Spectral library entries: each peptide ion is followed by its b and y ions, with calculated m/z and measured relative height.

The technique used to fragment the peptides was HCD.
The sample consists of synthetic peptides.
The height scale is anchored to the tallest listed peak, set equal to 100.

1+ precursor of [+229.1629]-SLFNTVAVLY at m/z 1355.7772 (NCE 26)
317.20	1	b1
430.29	4	b2
577.35	6	b3
691.40	9	b4
792.45	18	b5
891.51	43	b6
962.55	58	b7
1061.62	100	b8
1174.70	63	b9

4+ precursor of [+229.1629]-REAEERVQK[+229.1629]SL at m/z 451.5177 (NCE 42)
132.10	63	y1
193.64	57	b1(2+)
219.13	52	y2
258.16	33	b2(2+)
293.68	13	b3(2+)
334.18	35	b6(3+)
358.20	80	b4(2+)
367.21	9	b7(3+)
386.27	28	b1
409.89	15	b8(3+)
422.72	74	b5(2+)
500.77	24	b6(2+)
528.98	11	b9(3+)
544.83	43	y7(2+)
550.31	100	b7(2+)
576.39	50	y3
586.35	9	b3
609.36	30	y8(2+)
614.34	70	b8(2+)
644.87	28	y9(2+)
704.45	20	y4
709.40	17	y10(2+)
715.39	24	b4
803.52	13	y5
844.44	20	b5

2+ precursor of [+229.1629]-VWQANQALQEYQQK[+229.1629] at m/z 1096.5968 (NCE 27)
329.24	100	b1
376.28	62	y1
504.33	41	y2
515.32	48	b2
632.39	38	y3
643.38	61	b3
714.41	38	b4
775.41	3	y11(2+)
795.46	44	y4
828.46	23	b5
839.44	1	y12(2+)
924.50	30	y5
932.48	18	y13(2+)
956.52	31	b6
1027.55	30	b7
1052.56	37	y6
1140.64	25	b8
1165.64	24	y7
1236.68	17	y8
1268.69	10	b9
1364.74	10	y9
1397.74	11	b10
1478.78	11	y10
1549.82	10	y11
1560.80	4	b11
1677.88	4	y12
1688.86	3	b12
1816.92	1	b13
1863.96	4	y13

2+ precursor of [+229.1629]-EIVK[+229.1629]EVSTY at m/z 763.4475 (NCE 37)
182.08	5	y1
283.13	5	y2
359.21	66	b1
464.82	24	b4(2+)
472.30	56	b2
529.34	100	b5(2+)
571.37	46	b3
578.87	49	b6(2+)
622.39	36	b7(2+)
672.91	16	b8(2+)
928.62	4	b4
955.53	20	y6
1054.60	13	y7
1057.67	7	b5
1156.73	2	b6
1167.68	11	y8

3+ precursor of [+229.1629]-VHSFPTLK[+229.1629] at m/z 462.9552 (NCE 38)
233.65	78	b2(2+)
245.18	1	y2(2+)
277.17	57	b3(2+)
329.24	65	b1
344.23	28	y4(2+)
350.70	8	b4(2+)
376.28	98	y1
466.30	77	b2
489.36	100	y2
553.33	83	b3
590.41	98	y3
687.46	70	y4
700.40	21	b4
834.53	1	y5

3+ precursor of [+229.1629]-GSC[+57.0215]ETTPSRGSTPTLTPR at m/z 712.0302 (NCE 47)
175.12	100	y1
272.17	89	y2
287.19	31	b1
294.18	20	y5(2+)
373.22	14	y3
374.22	56	b2
486.30	20	y4
534.25	89	b3
543.31	7	y10(2+)
587.35	14	y5
603.29	14	b9(2+)
663.30	100	b4
684.40	49	y6
725.84	30	b12(2+)
764.34	54	b5
824.89	13	b14(2+)
865.39	47	b6
872.48	11	y8
929.51	34	y9